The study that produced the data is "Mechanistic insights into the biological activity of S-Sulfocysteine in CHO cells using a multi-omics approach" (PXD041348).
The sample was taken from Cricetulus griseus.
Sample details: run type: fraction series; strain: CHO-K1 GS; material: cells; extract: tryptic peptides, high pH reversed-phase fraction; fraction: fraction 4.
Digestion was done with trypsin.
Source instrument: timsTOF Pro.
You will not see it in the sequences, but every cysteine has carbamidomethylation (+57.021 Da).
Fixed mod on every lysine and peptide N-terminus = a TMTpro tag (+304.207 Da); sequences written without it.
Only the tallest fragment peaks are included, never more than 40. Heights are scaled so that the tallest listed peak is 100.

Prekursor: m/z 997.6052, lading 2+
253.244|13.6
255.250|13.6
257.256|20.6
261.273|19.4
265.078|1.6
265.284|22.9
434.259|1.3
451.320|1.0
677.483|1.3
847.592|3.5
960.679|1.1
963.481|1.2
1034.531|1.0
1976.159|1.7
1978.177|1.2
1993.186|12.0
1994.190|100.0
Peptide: EAVCQAALGLILK (prob. 0.90)
PTMs: only the fixed ones; Chemical formula: C77[13C]14H158N18[15N]4O24S; Error: +3.4 ppm; Backbone bonds with an ion: 6 of 12; Order not fixed by the main ion series: A2-A6, G9-L10
Fragment annotation:
434.259,b1
451.320,y1
677.483,y3
847.592,y5
960.679,y6
963.481,b6
1034.531,b7
1994.190,p